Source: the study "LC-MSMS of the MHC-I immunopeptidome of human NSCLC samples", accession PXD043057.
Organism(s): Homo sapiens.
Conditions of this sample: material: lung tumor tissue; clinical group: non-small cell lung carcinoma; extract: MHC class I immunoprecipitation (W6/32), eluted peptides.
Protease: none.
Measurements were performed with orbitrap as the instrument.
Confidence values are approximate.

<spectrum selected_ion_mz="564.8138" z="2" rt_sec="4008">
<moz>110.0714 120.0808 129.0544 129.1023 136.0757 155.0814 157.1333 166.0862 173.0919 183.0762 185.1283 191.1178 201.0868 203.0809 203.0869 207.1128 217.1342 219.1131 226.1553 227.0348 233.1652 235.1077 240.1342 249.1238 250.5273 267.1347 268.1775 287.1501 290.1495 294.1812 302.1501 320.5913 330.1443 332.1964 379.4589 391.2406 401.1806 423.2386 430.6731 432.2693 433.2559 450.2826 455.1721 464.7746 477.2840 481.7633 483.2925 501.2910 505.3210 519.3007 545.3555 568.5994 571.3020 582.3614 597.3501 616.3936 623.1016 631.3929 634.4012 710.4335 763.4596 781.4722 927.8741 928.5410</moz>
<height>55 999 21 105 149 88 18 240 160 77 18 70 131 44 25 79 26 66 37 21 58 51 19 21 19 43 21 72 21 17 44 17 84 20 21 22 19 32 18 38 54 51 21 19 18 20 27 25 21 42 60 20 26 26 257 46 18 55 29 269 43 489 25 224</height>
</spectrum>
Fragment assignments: 120.0808 -> imm. F; 781.4722 -> y(6); 710.4335 -> y(5); 597.3501 -> y(4); 166.0862 -> y(1); 928.5410 -> y(7); 173.0919 -> a(2); 201.0868 -> b(2); 330.1443 -> b(3)-18; 183.0762 -> b(2)-18; 191.1178 -> int AF-28; 219.1131 -> int AF; 545.3555 -> int IFRK; 433.2559 -> y(3)-17; 450.2826 -> y(3); 432.2693 -> y(3)-18; 391.2406 -> y(6)^2; 290.1495 -> int AFA; 332.1964 -> int FAI; 401.1806 -> b(4)-18; 464.7746 -> y(7)^2; 157.1333 -> int AI-28; 185.1283 -> int AI; 294.1812 -> y(2)
Top hit: EAFAIFRKF (confidence 0.99)
Calculated monoisotopic mass: 1127.6128 Da
Mass error: +0.2 ppm
Matched intensity: 69%
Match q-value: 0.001
From protein: Clathrin heavy chain 1 (CLTC, Q00610)
Precursor neutral mass: 1127.613 Da